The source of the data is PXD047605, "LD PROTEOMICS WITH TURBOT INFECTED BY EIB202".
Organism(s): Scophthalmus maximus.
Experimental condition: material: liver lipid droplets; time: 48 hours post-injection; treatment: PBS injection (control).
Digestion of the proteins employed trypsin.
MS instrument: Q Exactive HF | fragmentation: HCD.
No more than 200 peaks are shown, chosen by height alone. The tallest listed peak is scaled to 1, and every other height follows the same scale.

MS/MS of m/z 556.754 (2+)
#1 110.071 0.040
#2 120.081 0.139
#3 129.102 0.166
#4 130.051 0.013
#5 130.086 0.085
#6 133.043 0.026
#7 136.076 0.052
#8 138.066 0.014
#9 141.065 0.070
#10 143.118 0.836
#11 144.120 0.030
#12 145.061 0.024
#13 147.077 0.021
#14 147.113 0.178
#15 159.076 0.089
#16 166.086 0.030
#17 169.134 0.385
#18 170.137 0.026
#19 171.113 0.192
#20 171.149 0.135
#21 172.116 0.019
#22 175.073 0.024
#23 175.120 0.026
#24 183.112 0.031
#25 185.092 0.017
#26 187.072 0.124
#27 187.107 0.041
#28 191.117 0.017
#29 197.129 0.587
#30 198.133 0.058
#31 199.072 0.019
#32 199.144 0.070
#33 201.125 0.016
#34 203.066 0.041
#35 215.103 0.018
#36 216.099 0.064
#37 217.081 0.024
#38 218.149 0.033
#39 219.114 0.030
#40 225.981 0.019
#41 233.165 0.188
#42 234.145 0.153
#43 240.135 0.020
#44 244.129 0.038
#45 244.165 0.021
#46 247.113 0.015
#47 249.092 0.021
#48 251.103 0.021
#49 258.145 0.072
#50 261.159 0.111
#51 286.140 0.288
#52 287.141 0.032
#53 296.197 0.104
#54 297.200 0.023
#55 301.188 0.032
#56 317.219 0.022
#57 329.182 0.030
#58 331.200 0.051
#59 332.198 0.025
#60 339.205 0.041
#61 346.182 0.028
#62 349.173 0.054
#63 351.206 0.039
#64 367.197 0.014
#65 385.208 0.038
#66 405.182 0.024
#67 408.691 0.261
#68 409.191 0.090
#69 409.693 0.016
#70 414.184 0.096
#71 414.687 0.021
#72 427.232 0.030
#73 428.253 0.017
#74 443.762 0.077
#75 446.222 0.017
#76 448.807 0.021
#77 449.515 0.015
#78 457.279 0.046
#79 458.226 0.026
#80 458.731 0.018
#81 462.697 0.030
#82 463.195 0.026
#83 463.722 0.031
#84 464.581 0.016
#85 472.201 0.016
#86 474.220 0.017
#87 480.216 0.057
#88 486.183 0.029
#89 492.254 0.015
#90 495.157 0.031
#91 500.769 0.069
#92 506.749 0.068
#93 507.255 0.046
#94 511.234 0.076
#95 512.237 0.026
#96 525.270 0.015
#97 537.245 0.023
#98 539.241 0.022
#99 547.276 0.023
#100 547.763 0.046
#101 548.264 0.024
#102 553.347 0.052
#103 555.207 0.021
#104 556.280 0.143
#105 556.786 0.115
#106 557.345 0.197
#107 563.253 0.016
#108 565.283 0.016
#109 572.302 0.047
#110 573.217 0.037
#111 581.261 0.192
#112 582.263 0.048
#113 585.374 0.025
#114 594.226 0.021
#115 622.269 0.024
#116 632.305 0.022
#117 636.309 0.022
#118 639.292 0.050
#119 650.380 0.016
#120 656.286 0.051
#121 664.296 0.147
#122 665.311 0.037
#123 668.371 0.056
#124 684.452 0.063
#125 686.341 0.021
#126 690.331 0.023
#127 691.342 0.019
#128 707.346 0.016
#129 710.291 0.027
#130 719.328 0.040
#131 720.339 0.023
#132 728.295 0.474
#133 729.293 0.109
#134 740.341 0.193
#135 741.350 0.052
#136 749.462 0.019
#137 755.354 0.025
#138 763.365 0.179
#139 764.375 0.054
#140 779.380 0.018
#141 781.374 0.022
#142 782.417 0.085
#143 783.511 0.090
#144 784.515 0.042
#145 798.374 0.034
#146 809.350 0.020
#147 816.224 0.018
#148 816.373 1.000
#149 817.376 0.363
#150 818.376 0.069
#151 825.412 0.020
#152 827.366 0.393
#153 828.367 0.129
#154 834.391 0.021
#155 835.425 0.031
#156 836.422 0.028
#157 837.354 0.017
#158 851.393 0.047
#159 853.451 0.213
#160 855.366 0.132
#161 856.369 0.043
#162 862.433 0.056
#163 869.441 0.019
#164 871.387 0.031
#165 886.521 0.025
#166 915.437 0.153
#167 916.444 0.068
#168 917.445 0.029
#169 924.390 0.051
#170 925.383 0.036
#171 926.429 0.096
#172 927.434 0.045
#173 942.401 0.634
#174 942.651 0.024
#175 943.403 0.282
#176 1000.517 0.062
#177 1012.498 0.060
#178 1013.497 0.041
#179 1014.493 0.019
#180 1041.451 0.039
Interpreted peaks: y1 +K 147.113, y2 +S 234.145, y3 +D 349.173, y4 +M 480.216, y5 +T 581.261, y6 +M[+15.9949] 728.295, y7 +V 827.366, y7 2+ 414.184, y8 +V 926.429, y8 2+ 463.722, y9 +D 1041.451, b2 +AD 187.072, b3 +V 286.140, b4 +V 385.208, y1-H2O 129.102, y1-NH3 130.086, y5-H2O 563.253, y6-CH4SO 664.296, y6-H2O 710.291, y7-CH4SO 763.365, y7-H2O 809.350, y7-H2O 2+ 405.182, y8-CH4SO 862.433, b4-H2O 367.197, a2 159.076, a3 258.145, int VVM[+15.9949] 346.182, int M[+15.9949]TMD 495.157, b3 isotope 287.141, y7 2+ isotope 414.687, y5 isotope 582.263, y6 isotope 729.293, y7-CH4SO isotope 764.375, y7 isotope 828.367, y8 isotope 927.434
Proposed peptides:
- ADVVM[+15.9949]TMDSK	almost certain
Mods: oxidation on M5; Explained intensity: 26%; Bond coverage: 9 of 9; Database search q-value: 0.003
Probably co-isolated: VPVPSDADSPK, charge 2, m/z 556.28; its peaks: b2 197.129, y2 244.165, b3 296.197, y3 331.200, y4 446.222, b8 781.374, y8 816.373, y9 915.437, y10 1012.498